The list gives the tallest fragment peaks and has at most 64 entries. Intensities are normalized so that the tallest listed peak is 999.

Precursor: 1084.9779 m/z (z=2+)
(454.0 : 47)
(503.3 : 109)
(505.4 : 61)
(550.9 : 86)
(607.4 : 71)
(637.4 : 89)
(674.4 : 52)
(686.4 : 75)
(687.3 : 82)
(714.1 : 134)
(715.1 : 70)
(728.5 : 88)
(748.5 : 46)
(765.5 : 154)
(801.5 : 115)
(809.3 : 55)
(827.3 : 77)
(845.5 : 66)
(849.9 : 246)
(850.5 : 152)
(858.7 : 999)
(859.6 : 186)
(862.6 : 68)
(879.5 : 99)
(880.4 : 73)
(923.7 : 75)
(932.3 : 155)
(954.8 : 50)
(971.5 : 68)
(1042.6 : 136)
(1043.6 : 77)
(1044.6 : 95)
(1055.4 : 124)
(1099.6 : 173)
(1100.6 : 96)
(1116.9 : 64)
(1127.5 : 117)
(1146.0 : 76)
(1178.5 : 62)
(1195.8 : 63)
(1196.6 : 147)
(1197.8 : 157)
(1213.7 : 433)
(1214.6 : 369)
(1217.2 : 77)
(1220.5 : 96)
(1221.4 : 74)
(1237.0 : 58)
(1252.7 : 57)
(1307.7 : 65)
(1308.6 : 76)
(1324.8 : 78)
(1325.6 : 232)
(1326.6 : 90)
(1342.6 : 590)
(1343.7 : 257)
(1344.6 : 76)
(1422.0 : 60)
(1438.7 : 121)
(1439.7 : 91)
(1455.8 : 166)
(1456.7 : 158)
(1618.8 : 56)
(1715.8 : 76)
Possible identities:
1. C[+39.9949]YFPYLENGYNQNYGRK (75%)
2. something unlisted (25%)
Observed mass: 2167.941 Da
Marked peaks: 637.4 = y(5); 765.5 = y(6) +Q; 879.5 = y(7) +N; 1042.6 = y(8) +Y; 1099.6 = y(9) +G; 1213.7 = y(10) +N; 607.4 = y(10)(2+); 1342.6 = y(11) +E; 1455.8 = y(12) +L; 728.5 = y(12)(2+); 1618.8 = y(13) +Y; 1715.8 = y(14) +P; 858.7 = y(14)(2+); 932.3 = y(15)(2+) +F; 827.3 = b(6); 1127.5 = b(9) +ENG; 505.4 = y(4)-H2O; 748.5 = y(6)-NH3; 862.6 = y(7)-NH3; 1196.6 = y(10)-NH3; 1324.8 = y(11)-H2O; 1325.6 = y(11)-NH3; 1438.7 = y(12)-NH3; 809.3 = b(6)-H2O; 686.4 = a(5); 1043.6 = y(8)+i; 1100.6 = y(9)+i; 1214.6 = y(10)+i; 1326.6 = y(11)-NH3+i; 1343.7 = y(11)+i; 1439.7 = y(12)-NH3+i; 1456.7 = y(12)+i

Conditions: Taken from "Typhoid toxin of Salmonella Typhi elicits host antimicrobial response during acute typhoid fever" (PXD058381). Material from Homo sapiens was analysed. Sample conditions: material: blood plasma, immunodepleted of 14 abundant proteins. Digestion enzyme: trypsin. Mass spectrometer: LTQ Orbitrap Elite. Fragmentation method: CID. Fragment masses are of low resolution, good to about 0.5 m/z.